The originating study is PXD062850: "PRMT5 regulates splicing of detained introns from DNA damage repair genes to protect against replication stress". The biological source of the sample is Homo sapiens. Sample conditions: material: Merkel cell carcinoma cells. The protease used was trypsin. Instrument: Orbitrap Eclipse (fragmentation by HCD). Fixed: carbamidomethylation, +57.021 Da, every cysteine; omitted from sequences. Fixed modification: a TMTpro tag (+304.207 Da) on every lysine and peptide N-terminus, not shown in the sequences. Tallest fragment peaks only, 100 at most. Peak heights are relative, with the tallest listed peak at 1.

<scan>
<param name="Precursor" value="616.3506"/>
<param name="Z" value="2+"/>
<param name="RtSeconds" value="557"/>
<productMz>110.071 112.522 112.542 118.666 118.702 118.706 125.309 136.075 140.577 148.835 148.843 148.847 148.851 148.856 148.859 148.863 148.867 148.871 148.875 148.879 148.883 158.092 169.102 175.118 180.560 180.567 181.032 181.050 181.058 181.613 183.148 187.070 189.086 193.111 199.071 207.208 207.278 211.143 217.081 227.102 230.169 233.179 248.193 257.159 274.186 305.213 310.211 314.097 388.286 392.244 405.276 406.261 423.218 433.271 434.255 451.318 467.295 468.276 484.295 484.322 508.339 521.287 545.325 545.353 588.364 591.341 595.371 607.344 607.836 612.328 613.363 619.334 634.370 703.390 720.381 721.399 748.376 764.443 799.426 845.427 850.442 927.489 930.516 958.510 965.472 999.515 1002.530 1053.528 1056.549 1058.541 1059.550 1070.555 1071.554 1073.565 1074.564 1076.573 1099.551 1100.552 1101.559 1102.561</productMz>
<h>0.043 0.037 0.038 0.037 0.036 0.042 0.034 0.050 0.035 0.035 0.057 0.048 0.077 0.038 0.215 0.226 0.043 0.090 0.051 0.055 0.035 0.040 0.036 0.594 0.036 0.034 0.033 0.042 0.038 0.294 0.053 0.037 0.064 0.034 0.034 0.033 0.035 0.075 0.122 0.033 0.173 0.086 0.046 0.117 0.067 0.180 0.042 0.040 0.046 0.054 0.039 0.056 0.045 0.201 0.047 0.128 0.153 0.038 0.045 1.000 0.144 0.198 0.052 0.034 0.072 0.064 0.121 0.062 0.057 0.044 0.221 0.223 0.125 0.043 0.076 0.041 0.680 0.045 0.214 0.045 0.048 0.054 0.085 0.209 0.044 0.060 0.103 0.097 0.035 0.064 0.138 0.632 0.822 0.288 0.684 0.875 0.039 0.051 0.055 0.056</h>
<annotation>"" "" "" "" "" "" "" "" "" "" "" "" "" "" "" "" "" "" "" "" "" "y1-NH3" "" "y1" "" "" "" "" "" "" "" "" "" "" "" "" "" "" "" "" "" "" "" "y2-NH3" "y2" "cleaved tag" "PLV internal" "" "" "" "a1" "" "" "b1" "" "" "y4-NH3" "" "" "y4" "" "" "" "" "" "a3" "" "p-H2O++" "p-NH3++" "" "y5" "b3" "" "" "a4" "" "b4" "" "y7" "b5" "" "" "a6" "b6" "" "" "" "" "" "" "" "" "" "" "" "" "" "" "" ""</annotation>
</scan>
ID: QGEEPLVR [high, 99%]
Mods: only the fixed ones; Calculated monoisotopic mass: 1230.6893 Da; Precursor error: -2.1 ppm; Share of listed intensity explained: 35%; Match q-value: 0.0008; Measured neutral mass: 1230.687 Da